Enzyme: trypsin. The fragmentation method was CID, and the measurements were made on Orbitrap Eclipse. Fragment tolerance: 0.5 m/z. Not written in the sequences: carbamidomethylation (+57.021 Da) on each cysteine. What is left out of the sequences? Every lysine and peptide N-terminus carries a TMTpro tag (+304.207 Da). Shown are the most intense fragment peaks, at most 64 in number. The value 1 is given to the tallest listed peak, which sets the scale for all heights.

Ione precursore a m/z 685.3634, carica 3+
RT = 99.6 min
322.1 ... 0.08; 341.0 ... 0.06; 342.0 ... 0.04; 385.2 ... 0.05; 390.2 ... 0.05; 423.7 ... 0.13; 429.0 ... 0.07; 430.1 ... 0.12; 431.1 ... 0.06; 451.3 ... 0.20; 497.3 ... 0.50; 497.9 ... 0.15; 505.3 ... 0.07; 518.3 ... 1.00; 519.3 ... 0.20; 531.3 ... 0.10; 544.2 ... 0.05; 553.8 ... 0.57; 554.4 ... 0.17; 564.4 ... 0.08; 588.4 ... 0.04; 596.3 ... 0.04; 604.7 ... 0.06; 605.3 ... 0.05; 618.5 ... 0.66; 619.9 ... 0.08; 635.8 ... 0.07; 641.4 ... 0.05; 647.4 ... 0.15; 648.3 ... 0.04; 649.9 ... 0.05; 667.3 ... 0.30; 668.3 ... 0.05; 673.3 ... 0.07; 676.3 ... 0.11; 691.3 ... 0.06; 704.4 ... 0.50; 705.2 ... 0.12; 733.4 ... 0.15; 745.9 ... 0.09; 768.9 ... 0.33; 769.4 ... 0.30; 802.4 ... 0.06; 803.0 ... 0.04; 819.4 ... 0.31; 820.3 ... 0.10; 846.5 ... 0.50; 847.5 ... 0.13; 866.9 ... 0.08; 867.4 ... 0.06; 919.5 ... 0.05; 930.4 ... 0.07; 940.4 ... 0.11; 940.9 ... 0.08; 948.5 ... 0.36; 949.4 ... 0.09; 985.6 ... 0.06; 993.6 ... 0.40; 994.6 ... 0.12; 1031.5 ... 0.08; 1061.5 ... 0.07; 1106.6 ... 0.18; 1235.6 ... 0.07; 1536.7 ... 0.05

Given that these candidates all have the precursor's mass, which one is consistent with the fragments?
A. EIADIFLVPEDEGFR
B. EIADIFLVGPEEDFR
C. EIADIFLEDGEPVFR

Selected: C, EIADIFLEDGEPVFR.

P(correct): 99%
Identified fragments: 322.1: y2, 423.7: b5++, 497.3: b6++, 518.3: y4, 519.3: y4 isotope, 531.3: y9++, 553.8: b7++, 604.7: y10++, 618.5: b8++ or b3, 647.4: y5, 648.3: y5 isotope, 667.3: b9-H2O++ or b9-NH3++, 676.3: b9++, 704.4: y6, 705.2: y6 isotope, 733.4: b4, 768.9: b11++, 819.4: y7, 820.3: y7 isotope, 846.5: b5, 847.5: b5 isotope, 866.9: b13++, 930.4: y8-H2O, 940.4: b14++, 948.5: y8, 949.4: y8 isotope, 993.6: b6, 994.6: b6 isotope, 1061.5: y9, 1106.6: b7, 1235.6: b8, 1536.7: b11